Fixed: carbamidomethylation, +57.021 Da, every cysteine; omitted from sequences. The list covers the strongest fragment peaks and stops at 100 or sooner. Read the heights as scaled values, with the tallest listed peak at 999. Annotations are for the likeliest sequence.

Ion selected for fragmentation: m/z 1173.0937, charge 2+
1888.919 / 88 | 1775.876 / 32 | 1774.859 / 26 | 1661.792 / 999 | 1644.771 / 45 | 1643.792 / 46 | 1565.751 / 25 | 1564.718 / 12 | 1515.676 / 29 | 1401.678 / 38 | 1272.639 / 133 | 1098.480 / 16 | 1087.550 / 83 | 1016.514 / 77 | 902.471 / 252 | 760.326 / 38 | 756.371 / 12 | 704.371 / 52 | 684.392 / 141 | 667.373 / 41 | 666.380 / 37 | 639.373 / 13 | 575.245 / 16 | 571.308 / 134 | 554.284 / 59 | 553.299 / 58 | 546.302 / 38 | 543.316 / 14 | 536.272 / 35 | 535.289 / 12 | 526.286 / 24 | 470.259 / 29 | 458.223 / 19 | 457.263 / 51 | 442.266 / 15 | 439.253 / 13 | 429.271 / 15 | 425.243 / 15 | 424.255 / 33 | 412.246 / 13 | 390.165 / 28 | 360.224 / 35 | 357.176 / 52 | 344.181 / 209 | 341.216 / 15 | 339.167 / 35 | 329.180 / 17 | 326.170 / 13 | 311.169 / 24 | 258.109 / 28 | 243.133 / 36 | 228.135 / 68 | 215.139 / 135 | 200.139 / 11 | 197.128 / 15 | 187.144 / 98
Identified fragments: 360.224 (y(3)); 546.302 (y(4)); 704.371 (y(6)); 902.471 (y(8)); 1016.514 (y(9)); 1087.550 (y(10)); 1272.639 (y(12)); 1401.678 (y(13)); 1661.792 (y(15)); 1774.859 (y(16)); 1888.919 (y(17)); 215.139 (b(2)); 344.181 (b(3)); 457.263 (b(4)); 571.308 (b(5)); 684.392 (b(6)); 1643.792 (y(15)-H2O); 1644.771 (y(15)-NH3); 197.128 (b(2)-H2O); 326.170 (b(3)-H2O); 439.253 (b(4)-H2O); 553.299 (b(5)-H2O); 554.284 (b(5)-NH3); 666.380 (b(6)-H2O); 667.373 (b(6)-NH3); 187.144 (a(2)); 429.271 (a(4)); 543.316 (a(5)); 200.139 (internal IN-CO); 228.135 (internal IN); 243.133 (internal LE); 339.167 (internal EIN-H2O); 341.216 (internal INL); 357.176 (internal EIN); 390.165 (internal PYE); 470.259 (internal LEIN); 575.245 (internal PYEGQ); 1775.876 (y(16) M+1)
Match: TLEINLPYEGQANPTGTWNVK
Match confidence: very strong
Calculated monoisotopic mass: 2344.1699 Da | Mass error: +1.2 ppm | Explained intensity: 90% | Backbone bonds with an ion: 13 of 20 | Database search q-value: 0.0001 | Organism: Nitrososphaera viennensis | Neutral mass: 2344.173 Da | Residues whose order the peaks leave open: T1-L2, P7-Y8, G10-Q11, P14-T15, G16-T17, N19-K21

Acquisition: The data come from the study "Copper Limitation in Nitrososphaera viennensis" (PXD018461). The sample comes from Nitrososphaera viennensis EN76. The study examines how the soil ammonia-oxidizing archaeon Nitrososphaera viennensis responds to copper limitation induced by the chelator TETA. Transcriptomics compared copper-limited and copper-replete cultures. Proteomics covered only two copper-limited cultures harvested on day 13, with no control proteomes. The sample: strain: EN76; material: cells; treatment: copper limitation (TETA chelator); time: 13 days; extract: TRIzol protein extract. Enzyme: trypsin. The mass spectrometer used for acquisition was Q Exactive Plus. Charge deconvolution was applied to those fragments whose charge was readable.